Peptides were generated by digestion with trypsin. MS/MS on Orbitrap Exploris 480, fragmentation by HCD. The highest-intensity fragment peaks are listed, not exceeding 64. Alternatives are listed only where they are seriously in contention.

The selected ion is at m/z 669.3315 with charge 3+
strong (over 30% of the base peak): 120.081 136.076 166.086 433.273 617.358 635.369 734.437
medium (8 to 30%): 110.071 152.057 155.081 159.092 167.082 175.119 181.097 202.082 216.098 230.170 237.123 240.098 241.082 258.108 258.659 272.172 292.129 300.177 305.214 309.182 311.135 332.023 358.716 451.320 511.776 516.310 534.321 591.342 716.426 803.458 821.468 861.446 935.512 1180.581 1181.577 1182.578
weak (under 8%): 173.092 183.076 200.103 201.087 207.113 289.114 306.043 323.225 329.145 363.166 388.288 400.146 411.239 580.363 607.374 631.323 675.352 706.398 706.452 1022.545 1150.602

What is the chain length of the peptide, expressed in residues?
15 amino acid residues.

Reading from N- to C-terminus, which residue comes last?
Phenylalanine, symbol F.

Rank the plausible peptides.
[TMTpro]-QTTVSNSQQAYQEAF
Posterior probability: 99%

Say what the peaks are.
120.08: F immonium, 136.08: Y immonium, 166.09: y1, 173.09: internal EA-CO, 183.08: internal EA-H2O, 200.10: internal QA, 201.09: internal EA, 202.08: internal SN, 216.10: internal SQ, 237.12: y2, 240.10: internal QE-H2O, 258.11: internal QE, 289.11: internal SNS, 292.13: internal YQ, 305.21: tag ion, 311.14: internal QEA-H2O, 329.15: internal QEA, 363.17: internal QAY, 433.27: b1, 516.31: b2-H2O, 534.32: b2, 607.37: a3, 617.36: b3-H2O, 635.37: b3, 716.43: b4-H2O, 734.44: b4, 803.46: b5-H2O, 821.47: b5, 935.51: b6, 1022.55: b7, 1150.60: b8

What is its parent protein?
14-3-3 protein beta/alpha (YWHAB, P31946), residues 141 to 155.